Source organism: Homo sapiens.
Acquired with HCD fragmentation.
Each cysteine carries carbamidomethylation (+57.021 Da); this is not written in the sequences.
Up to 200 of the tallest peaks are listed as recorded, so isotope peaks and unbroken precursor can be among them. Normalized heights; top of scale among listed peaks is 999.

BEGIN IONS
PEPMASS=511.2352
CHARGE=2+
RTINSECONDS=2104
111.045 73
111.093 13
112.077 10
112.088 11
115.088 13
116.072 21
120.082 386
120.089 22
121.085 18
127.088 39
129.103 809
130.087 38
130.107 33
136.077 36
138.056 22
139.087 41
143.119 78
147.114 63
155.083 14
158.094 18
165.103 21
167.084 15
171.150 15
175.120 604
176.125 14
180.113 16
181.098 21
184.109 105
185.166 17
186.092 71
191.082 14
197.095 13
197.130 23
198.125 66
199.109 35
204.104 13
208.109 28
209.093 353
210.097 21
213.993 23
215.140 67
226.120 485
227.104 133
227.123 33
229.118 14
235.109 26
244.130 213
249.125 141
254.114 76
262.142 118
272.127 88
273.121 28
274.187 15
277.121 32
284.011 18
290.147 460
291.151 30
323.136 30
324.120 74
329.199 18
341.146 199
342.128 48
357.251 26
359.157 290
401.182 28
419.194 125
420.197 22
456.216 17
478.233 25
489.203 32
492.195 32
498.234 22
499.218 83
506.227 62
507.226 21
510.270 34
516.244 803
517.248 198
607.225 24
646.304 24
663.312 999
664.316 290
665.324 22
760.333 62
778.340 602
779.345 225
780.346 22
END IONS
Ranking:
  DKDFPEDR (prob. 0.99)
Formula: C43H64N12O17; Monoisotopic mass: 1020.4512 Da; Precursor mass error: +4.5 ppm; Share of listed intensity explained: 68%; Cleavages seen: 6 of 7
Identified fragments: [(175.120, "y1+"), (290.147, "y2+"), (419.194, "y3+"), (516.244, "y4+"), (663.312, "y5+"), (778.340, "y6+"), (244.130, "b2+"), (359.157, "b3+"), (506.227, "b4+"), (158.094, "y1-NH3+"), (273.121, "y2-NH3+"), (401.182, "y3-H2O+"), (498.234, "y4-H2O+"), (499.218, "y4-NH3+"), (760.333, "y6-H2O+"), (226.120, "b2-H2O+"), (227.104, "b2-NH3+"), (341.146, "b3-H2O+"), (342.128, "b3-NH3+"), (489.203, "b4-NH3+"), (478.233, "a4+"), (112.088, "immonium R-NH3"), (120.082, "immonium F"), (121.085, "immonium F isotope"), (176.125, "y1+ isotope"), (227.123, "b2-H2O+ isotope"), (291.151, "y2+ isotope"), (420.197, "y3+ isotope"), (507.226, "b4+ isotope"), (517.248, "y4+ isotope"), (664.316, "y5+ isotope"), (665.324, "y5+ 2nd isotope"), (779.345, "y6+ isotope"), (780.346, "y6+ 2nd isotope")]